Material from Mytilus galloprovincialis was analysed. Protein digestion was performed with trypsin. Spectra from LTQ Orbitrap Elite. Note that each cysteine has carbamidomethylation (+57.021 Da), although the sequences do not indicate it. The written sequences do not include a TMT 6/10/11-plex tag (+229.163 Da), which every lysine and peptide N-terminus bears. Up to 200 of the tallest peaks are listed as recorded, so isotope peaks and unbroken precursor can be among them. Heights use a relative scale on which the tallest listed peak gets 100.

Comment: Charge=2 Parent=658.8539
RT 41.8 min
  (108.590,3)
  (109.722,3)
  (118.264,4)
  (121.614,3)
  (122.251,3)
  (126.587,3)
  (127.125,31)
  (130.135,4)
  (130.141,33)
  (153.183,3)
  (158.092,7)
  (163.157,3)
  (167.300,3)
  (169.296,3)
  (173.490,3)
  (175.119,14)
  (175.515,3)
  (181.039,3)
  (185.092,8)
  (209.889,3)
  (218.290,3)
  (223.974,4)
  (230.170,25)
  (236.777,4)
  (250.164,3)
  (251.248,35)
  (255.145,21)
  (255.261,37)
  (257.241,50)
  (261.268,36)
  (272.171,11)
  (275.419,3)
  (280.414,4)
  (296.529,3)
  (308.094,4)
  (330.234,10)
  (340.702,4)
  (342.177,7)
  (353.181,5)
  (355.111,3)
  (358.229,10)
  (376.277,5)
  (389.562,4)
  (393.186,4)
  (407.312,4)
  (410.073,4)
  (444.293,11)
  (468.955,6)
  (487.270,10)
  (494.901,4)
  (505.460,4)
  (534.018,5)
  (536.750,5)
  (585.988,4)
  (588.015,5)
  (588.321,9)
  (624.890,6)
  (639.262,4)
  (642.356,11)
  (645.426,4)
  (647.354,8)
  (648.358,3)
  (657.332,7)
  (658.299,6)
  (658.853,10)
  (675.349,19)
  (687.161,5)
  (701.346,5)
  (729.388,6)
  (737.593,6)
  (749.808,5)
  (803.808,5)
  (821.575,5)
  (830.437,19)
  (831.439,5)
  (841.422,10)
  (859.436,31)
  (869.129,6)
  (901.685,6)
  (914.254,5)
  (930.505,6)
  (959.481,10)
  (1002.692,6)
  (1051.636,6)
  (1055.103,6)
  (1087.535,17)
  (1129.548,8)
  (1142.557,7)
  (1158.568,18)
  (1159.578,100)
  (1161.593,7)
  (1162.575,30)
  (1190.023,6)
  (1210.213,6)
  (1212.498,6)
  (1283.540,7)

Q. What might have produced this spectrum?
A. QETSPSVSPR
Estimated confidence: secure

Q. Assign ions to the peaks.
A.
175.119,y1
272.171,y2
642.356,y6
729.388,y7
830.437,y8
959.481,y9
358.229,b1
487.270,b2
588.321,b3
675.349,b4
859.436,b6
158.092,y1-NH3
255.145,y2-NH3
342.177,y3-NH3
841.422,b6-H2O
330.234,a1
647.354,a4
831.439,a6
658.853,prec++
230.170,cleaved tag
127.125,reporter
130.135,reporter
130.141,reporter
648.358,a4 13C

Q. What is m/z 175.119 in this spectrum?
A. m/z 175.119: y1, the last residue (R), charge 1+.

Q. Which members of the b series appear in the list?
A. b1, b2, b3, b4 and b6.